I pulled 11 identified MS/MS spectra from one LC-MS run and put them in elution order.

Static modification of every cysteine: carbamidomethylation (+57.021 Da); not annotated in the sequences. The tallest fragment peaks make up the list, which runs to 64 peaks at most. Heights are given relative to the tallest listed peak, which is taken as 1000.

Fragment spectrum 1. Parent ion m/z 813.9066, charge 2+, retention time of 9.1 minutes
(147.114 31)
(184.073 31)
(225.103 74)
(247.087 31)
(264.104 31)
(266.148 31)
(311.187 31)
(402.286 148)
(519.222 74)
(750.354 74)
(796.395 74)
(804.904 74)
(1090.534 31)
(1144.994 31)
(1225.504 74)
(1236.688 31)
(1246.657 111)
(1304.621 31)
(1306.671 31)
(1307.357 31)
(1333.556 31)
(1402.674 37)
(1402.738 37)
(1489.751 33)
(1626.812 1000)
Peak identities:
147.114 → y1
402.286 → y3
1090.534 → y9
1246.657 → y11
1402.738 → y13
1489.751 → y14
225.103 → b2
804.904 → precursor-H2O²⁺
1626.812 → precursor
Top candidate: HSGVGVEVTEDDVRK, probable, 90%
Precursor mass error: -1.4 ppm

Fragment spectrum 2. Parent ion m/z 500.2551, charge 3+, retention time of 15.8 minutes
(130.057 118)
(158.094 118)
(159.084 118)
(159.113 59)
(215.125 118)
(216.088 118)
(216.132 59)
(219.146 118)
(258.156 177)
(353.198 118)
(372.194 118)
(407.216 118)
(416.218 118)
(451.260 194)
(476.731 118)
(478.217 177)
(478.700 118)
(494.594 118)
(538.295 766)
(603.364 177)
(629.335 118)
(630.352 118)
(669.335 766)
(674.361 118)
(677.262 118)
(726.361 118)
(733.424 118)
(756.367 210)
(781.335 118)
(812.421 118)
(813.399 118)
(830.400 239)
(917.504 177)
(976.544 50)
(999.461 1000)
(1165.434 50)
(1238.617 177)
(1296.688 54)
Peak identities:
451.260 → y3
538.295 → y4
669.335 → y5
756.367 → y6
629.335 → b5
372.194 → b6²⁺
830.400 → b7
158.094 → y1-NH3
726.361 → b6-NH3
813.399 → b7-NH3
Top candidate: KQMLQNSMSLYR, probable, 90%
Precursor mass error: +0.2 ppm

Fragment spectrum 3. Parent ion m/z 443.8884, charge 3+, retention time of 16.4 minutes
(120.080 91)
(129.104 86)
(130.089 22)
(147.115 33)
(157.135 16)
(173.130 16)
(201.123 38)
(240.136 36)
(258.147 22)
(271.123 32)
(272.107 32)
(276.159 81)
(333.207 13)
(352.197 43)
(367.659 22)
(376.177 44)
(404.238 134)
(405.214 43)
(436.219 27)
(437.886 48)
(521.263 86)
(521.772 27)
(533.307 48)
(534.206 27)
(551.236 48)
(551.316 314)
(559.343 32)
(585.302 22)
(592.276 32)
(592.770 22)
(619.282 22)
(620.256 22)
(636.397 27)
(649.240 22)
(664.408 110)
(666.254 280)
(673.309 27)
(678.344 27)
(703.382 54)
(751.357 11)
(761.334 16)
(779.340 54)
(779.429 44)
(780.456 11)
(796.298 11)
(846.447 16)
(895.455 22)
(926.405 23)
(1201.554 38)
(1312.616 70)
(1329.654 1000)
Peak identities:
147.115 → y1
276.159 → y2
551.316 → y4
664.408 → y5
779.429 → y6
521.263 → y8²⁺
551.236 → b4
666.254 → b5
779.340 → b6
926.405 → b7
592.276 → b9²⁺
129.104 → y1-H2O
130.089 → y1-NH3
258.147 → y2-H2O
533.307 → y4-H2O
271.123 → b2-H2O
272.107 → b2-NH3
534.206 → b4-NH3
649.240 → b5-NH3
761.334 → b6-H2O
437.886 → precursor-H2O³⁺
1329.654 → precursor
405.214 → int(FKE)
120.080 → F immonium
Top candidate: CKFDDIFKEK, secure, 99%
Precursor mass error: -0.1 ppm

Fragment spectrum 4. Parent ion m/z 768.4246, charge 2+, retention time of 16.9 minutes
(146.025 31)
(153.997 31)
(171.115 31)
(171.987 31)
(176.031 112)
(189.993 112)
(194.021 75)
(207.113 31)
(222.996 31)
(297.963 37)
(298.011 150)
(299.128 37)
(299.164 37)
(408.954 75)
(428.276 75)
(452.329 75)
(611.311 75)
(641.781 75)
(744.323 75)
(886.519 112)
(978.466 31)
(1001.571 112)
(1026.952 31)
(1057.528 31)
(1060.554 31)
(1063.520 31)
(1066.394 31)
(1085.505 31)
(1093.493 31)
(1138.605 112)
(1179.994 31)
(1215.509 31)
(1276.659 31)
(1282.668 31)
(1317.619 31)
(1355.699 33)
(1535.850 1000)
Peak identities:
886.519 → y8
1001.571 → y9
1138.605 → y10
1276.659 → b12
1535.850 → precursor
Top candidate: LANVHDSVTEPLLK, probable, 90%
Precursor mass error: -0.6 ppm

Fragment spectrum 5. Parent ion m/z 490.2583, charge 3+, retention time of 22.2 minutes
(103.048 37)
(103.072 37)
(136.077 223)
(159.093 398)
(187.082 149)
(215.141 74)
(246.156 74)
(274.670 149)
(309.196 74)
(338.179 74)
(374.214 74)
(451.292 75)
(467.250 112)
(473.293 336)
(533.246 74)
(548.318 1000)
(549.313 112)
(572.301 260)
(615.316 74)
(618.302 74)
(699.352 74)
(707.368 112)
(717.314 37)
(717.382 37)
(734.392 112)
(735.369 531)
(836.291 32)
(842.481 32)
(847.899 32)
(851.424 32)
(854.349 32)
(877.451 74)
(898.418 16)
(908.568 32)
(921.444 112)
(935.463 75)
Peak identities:
338.179 → y2
548.318 → y4
734.392 → y5
572.301 → b6
735.369 → b7
921.444 → b8
717.382 → y5-NH3
707.368 → a7
136.077 → Y immonium
159.093 → W immonium
Top candidate: KAVDTGYWPLYR, probable, 90%
Precursor mass error: +1.4 ppm

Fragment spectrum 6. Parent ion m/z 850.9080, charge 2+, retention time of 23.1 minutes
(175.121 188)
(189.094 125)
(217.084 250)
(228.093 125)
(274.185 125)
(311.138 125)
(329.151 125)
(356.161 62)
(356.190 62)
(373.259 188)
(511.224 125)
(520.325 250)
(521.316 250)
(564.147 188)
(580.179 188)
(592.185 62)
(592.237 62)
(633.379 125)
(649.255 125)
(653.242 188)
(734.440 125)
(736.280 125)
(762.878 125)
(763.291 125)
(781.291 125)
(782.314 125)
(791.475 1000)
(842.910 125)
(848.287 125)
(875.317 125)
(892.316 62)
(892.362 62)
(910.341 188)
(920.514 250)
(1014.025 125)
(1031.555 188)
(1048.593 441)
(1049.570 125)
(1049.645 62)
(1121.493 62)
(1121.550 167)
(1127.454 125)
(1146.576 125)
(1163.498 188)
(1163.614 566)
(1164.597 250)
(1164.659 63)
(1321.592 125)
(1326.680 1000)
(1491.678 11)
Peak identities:
175.121 → y1
274.185 → y2
373.259 → y3
520.325 → y4
791.475 → y7
920.514 → y8
1048.593 → y9
1163.614 → y10
1326.680 → y11
653.242 → b6
781.291 → b7
910.341 → b8
1031.555 → y9-NH3
1146.576 → y10-NH3
762.878 → y13-H2O²⁺
763.291 → b7-H2O
892.316 → b8-H2O
1163.498 → b11-H2O
217.084 → int(SE)
Top candidate: ASSEYDQEGTIFVVR, secure, 99%
Precursor mass error: -2.3 ppm

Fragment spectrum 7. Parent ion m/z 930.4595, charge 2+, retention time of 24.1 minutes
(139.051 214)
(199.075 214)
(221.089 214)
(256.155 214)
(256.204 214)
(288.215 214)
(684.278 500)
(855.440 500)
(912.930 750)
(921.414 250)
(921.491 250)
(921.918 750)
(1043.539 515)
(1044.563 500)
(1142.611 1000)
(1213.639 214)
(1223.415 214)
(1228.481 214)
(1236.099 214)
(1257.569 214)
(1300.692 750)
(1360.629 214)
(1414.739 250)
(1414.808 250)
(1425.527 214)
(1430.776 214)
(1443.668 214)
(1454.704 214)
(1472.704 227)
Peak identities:
1043.539 → y9
1142.611 → y10
1213.639 → y11
1300.692 → y12
1414.739 → y13
1454.704 → y14-NH3
Top candidate: SSVDGNSAVDDNLLGQIR, probable, 90%
Precursor mass error: +1.3 ppm

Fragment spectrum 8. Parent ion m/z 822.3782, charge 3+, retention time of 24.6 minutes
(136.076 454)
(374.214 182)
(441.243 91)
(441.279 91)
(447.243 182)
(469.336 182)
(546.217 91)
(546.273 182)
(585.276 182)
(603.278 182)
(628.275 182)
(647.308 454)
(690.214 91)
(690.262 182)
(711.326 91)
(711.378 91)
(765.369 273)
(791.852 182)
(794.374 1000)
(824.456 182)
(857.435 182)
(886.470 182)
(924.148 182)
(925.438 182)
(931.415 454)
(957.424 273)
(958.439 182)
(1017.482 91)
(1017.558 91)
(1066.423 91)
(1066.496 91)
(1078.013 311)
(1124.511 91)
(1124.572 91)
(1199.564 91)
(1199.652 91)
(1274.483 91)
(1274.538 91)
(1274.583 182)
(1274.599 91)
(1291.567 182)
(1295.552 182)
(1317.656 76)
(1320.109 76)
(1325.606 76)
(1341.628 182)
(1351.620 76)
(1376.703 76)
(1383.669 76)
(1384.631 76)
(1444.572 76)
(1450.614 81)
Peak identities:
374.214 → y4
546.273 → y6
647.308 → y7
794.374 → y8
957.424 → y9
1274.583 → y12
1078.013 → y19²⁺
931.415 → b7
628.275 → int(PGYYF)
136.076 → Y immonium
Top candidate: YM(+15.99)DTYLKPYPGYYFTGDGAAR, probable, 90%
Precursor mass error: +3.3 ppm

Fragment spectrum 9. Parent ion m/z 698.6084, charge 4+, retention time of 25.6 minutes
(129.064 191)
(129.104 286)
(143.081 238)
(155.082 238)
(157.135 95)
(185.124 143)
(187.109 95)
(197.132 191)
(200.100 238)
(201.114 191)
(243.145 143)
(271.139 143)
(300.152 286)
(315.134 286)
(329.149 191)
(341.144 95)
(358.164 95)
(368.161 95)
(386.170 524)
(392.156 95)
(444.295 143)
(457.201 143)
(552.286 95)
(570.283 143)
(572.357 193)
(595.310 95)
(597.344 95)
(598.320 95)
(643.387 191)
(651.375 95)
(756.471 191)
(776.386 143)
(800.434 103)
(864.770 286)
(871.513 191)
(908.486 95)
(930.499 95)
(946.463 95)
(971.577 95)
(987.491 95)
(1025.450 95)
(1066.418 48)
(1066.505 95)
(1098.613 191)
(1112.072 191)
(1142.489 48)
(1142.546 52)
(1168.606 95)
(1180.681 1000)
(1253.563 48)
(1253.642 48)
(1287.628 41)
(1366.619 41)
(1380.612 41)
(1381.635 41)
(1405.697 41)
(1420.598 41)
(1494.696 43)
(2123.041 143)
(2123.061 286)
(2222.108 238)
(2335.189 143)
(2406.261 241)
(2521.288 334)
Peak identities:
444.295 → y4
572.357 → y5
643.387 → y6
756.471 → y7
871.513 → y8
1098.613 → y11
2123.061 → y20
2222.108 → y21
2335.189 → y22
2406.261 → y23
2521.288 → y24
864.770 → y25³⁺
129.064 → b2
200.100 → b3
271.139 → b4
386.170 → b5
457.201 → b6
570.283 → b7
368.161 → b5-H2O
552.286 → b7-H2O
1066.505 → b22-NH3²⁺
243.145 → a4
143.081 → int(AA)
187.109 → int(VS)
300.152 → int(DAI)
Top candidate: AGAADAIVSNHWEEGGKGAVDLAQGVIR, probable, 90%
Precursor mass error: -0.1 ppm

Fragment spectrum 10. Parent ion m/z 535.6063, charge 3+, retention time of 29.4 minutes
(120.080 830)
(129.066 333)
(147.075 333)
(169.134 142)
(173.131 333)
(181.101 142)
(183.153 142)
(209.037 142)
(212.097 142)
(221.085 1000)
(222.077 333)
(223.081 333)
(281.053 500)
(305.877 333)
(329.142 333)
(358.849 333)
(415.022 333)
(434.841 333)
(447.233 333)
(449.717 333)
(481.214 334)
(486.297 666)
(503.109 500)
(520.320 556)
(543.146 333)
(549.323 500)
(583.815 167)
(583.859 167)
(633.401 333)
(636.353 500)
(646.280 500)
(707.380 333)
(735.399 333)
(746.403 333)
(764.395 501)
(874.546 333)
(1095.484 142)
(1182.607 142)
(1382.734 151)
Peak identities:
549.323 → y5
636.353 → y6
707.380 → y7
764.395 → y8
1182.607 → y12
746.403 → y8-H2O
447.233 → y9-H2O²⁺
120.080 → F immonium
Top candidate: TGYTATVFGASGFLGR, probable, 90%
Precursor mass error: -1.5 ppm

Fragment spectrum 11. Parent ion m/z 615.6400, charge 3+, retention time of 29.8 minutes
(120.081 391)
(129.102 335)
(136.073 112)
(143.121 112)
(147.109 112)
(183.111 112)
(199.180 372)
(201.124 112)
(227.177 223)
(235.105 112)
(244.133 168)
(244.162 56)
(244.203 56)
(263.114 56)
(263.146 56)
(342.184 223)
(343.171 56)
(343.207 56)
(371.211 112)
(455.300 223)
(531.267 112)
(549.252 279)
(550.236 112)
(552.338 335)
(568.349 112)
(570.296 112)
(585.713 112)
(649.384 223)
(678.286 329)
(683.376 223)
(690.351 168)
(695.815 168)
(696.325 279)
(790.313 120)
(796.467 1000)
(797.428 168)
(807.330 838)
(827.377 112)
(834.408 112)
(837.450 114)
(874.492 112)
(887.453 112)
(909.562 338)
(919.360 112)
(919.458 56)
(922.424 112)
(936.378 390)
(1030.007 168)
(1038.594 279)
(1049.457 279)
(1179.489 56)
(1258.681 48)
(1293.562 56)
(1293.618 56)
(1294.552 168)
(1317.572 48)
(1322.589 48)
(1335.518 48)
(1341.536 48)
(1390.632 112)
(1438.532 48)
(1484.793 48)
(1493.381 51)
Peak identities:
549.252 → y4
678.286 → y5
807.330 → y6
936.378 → y7
1049.457 → y8
1293.562 → y10
1390.632 → y11
695.815 → y11²⁺
227.177 → b2
552.338 → b5
649.384 → b6
796.467 → b7
909.562 → b8
1038.594 → b9
129.102 → y1-H2O
244.133 → y2-NH3
790.313 → y6-NH3
919.360 → y7-NH3
1179.489 → y9-NH3
199.180 → a2
342.184 → int(PPF)
120.081 → F immonium
Top candidate: ILIDPPFLEEECQNK, secure, 99%
Precursor mass error: -2.4 ppm

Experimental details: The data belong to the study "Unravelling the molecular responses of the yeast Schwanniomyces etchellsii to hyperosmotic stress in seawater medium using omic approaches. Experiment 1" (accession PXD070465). Recorded for this sample: organism: Schwanniomyces etchellsii; strain: CECT 11406; material: yeast cells. Proteins were cut into peptides with trypsin. The measurements were made on TripleTOF 6600+.